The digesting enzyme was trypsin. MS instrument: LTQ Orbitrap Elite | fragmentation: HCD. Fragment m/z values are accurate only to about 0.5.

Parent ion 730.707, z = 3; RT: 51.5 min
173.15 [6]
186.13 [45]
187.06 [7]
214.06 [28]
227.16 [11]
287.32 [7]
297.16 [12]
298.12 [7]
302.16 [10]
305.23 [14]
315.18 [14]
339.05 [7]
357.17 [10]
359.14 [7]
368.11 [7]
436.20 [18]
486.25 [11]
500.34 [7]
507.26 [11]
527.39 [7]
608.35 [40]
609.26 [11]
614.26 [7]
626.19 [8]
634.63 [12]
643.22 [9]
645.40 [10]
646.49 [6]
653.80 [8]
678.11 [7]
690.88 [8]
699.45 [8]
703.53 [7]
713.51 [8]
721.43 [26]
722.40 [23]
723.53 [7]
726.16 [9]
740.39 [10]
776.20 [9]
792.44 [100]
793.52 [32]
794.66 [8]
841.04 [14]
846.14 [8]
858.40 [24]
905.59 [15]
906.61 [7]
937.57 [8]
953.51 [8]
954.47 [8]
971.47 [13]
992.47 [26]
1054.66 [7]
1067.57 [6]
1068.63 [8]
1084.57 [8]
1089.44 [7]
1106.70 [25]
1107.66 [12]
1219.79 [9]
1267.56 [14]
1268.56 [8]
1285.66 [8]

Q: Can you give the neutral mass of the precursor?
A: Applying (m/z − 1.00728) × 3 yields 2189.099 Da.

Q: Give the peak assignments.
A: 305.23 -> y3 +TGK; 436.20 -> y4 +M; 507.26 -> y5 +A; 608.35 -> y6 +T; 721.43 -> y7 +I; 792.44 -> y8 +A; 905.59 -> y9 +I; 992.47 -> y10 +S; 1106.70 -> y11 +N; 1219.79 -> y12 +L; 846.14 -> y16++; 214.06 -> b2 +NV; 315.18 -> b3 +T; 500.34 -> b5 +AN; 858.40 -> b8 +DQD; 971.47 -> b9 +L; 486.25 -> b9++; 1084.57 -> b10 +L; 1285.66 -> b12 +NS; 643.22 -> b12++; 297.16 -> b3-H2O; 953.51 -> b9-H2O; 1067.57 -> b10-NH3; 690.88 -> b13-H2O++; 186.13 -> a2 or y2-H2O; 609.26 -> y6 M+1; 793.52 -> y8 M+1; 906.61 -> y9 M+1; 1107.66 -> y11 M+1

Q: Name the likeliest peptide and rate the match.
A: NVTANDQDLLNSIAITAMTGK
Certainty: high

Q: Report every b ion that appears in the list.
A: b2, b3, b5, b8, b9, b10 and b12.